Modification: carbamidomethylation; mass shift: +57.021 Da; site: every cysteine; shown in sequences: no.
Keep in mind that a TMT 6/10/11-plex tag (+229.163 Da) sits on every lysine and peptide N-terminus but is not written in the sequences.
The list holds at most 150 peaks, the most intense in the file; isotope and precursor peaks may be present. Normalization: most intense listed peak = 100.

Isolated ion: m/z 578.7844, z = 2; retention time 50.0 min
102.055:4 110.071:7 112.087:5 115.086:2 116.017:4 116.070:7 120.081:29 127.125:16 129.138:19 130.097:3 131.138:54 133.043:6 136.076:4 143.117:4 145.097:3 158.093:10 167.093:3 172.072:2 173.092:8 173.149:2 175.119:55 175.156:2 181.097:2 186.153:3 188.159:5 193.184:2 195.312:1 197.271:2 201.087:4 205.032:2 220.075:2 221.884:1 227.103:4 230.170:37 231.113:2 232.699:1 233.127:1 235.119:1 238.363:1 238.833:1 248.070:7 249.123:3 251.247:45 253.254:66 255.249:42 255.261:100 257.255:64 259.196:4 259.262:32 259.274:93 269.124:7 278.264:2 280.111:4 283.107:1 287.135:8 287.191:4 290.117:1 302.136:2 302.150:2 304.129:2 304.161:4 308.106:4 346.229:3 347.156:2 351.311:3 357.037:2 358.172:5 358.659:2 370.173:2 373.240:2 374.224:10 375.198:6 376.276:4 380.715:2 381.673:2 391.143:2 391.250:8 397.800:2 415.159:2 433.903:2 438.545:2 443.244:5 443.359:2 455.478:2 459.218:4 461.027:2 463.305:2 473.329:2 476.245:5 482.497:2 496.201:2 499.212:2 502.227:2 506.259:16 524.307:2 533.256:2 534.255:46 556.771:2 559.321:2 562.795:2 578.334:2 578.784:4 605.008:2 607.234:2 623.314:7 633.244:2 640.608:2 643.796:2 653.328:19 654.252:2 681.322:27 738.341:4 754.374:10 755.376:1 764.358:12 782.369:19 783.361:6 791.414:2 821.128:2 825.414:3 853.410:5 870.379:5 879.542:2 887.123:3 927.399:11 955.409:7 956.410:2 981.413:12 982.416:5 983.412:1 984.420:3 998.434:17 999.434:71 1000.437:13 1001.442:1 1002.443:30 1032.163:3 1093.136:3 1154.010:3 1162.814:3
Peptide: GSCFTAER
Reliability: almost certain, 99%
Could also be: none found
PTMs: only the fixed ones
Theoretical neutral mass: 1155.5545 Da
Matched intensity: 35%
Bonds covered: 7 of 7
Measured neutral mass: 1155.554 Da
Order not shown by the fragments: none
Ion assignments: E immonium 102.055 | R-NH3 immonium 112.087 | F immonium 120.081 | reporter ion 127.125 | reporter ion 129.138 | reporter ion 131.138 | C(cam) immonium 133.043 | y1-NH3 158.093 | y1 175.119 | intact tag 230.170 | a1 259.196 | y2-NH3 287.135 | b1 287.191 | int(TAE) 302.136 | y2 304.161 | a2 346.229 | y3-NH3 358.172 | b2 374.224 | y3 375.198 | y4-NH3 459.218 | y4 476.245 | a3 506.259 | b3 534.255 | precursor^2 578.784 | y5 623.314 | a4 653.328 | b4 681.322 | a5 754.374 | a5 M+1 755.376 | b5-H2O 764.358 | b5 782.369 | a6 825.414 | b6 853.410 | y7 870.379

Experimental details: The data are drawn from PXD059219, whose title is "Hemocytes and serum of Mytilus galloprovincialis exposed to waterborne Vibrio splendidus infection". Taxon: Mytilus galloprovincialis. The sample: run type: fraction series; material: hemocytes; tmt mix: 5 control and 5 Vibrio splendidus infected pools; fraction: high pH fraction 3. Proteolysis was carried out with trypsin. MS/MS acquired on LTQ Orbitrap Elite.